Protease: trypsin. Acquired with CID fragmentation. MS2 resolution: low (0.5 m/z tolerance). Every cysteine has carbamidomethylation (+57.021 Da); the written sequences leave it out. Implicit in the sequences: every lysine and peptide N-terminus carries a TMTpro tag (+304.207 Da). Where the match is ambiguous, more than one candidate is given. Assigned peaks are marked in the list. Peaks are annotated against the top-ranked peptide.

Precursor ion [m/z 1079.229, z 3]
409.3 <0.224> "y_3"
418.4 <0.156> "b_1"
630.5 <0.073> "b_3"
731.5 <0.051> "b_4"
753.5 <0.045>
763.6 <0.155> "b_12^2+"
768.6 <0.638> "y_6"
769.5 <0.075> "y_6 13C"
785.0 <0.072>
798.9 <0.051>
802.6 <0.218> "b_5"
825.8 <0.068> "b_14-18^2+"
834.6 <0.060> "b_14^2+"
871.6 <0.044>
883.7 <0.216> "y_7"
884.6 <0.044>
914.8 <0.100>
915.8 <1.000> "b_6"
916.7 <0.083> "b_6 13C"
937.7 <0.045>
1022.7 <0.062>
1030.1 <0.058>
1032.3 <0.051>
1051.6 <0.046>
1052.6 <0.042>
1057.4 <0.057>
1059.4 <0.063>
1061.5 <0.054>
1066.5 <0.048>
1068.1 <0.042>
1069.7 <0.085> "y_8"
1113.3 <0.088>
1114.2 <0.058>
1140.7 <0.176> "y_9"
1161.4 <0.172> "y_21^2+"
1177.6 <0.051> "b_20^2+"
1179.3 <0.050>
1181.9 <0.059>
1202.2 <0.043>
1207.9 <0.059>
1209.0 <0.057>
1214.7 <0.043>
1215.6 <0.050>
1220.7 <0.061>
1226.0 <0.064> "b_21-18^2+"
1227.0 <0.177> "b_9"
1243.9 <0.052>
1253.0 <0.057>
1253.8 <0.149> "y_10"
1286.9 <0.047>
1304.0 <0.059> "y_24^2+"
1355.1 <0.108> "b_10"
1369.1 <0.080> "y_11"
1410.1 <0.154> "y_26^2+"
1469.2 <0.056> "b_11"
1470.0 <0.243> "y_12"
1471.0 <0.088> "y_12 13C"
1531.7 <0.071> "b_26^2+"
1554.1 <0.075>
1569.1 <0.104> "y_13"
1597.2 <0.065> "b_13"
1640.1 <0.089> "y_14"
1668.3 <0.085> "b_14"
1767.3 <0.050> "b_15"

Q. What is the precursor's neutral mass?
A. With 1.00728 as the proton mass, (m/z − 1.00728) × 3 = 3234.665 Da.

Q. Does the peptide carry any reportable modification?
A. The answer is no.

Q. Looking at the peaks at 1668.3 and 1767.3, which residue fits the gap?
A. Taking the difference yields 99.0, in agreement with valine (V), residue mass 99.1.

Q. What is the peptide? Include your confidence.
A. LPDTALPTLQNGAAVTDLAWDPFDPHR
Posterior probability: 0.99

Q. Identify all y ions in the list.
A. y3, y6, y7, y8, y9, y10, y11, y12, y13, y14, y21, y24 and y26.